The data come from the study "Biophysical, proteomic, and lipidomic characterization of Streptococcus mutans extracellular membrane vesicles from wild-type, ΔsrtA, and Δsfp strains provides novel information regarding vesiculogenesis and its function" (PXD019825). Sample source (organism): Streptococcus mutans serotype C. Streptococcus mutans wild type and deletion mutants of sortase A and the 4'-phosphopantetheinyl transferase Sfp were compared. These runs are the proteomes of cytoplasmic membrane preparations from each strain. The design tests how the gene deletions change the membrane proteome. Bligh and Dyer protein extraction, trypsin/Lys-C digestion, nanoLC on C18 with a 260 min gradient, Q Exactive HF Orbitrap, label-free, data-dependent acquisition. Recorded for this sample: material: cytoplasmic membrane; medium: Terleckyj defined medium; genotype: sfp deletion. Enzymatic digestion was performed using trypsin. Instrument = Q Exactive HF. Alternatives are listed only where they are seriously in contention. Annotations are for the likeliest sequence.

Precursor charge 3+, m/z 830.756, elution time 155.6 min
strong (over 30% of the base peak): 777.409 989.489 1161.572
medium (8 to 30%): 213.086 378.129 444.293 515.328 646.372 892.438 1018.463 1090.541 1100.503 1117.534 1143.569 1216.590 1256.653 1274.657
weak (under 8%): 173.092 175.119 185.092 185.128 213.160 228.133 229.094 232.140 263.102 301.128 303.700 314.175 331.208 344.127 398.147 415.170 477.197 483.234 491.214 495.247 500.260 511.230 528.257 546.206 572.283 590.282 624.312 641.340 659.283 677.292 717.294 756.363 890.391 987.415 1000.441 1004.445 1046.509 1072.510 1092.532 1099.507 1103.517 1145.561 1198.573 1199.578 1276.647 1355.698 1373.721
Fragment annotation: 175.119 is y1 +R, 232.140 is y2 +G, 331.208 is y3 +V, 444.293 is y4 +I, 515.328 is y5 +A, 646.372 is y6 +M, 777.409 is y7 +M, 892.438 is y8 +D, 989.489 is y9 +P, 495.247 is y9++, 1090.541 is y10 +T, 1161.572 is y11 +A, 1274.657 is y12 +I, 1373.721 is y13 +V, 228.133 is b2 +IN, 528.257 is b5 +GGW, 641.340 is b6 +L, 756.363 is b7 +D, 1018.463 is b9 +FD, 1117.534 is b10 +V, 1216.590 is b11 +V, 1143.569 is y11-H2O, 572.283 is y11-H2O++, 1256.653 is y12-H2O, 1355.698 is y13-H2O, 511.230 is b5-NH3, 624.312 is b6-NH3, 1000.441 is b9-H2O, 1099.507 is b10-H2O, 1100.503 is b10-NH3, 1198.573 is b11-H2O, 1199.578 is b11-NH3, 500.260 is a5, 173.092 is int AT, 185.092 is int PD-CO, 185.128 is int IA, 213.086 is int PD, 213.160 is int VI, 229.094 is int NGG, 263.102 is int DF, 301.128 is int GGW, 344.127 is int PDM, 378.129 is int DFD, 415.170 is int NGGW, 477.197 is int DFDV, 491.214 is int LDFD, 546.206 is int PDMMA
Proposed peptides: {"INGGWLDFDVVIATPDMMAIVGR": "99%"}
Theoretical neutral mass: 2489.2447 Da
Explained intensity: 89%
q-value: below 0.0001
Measured neutral mass: 2489.246 Da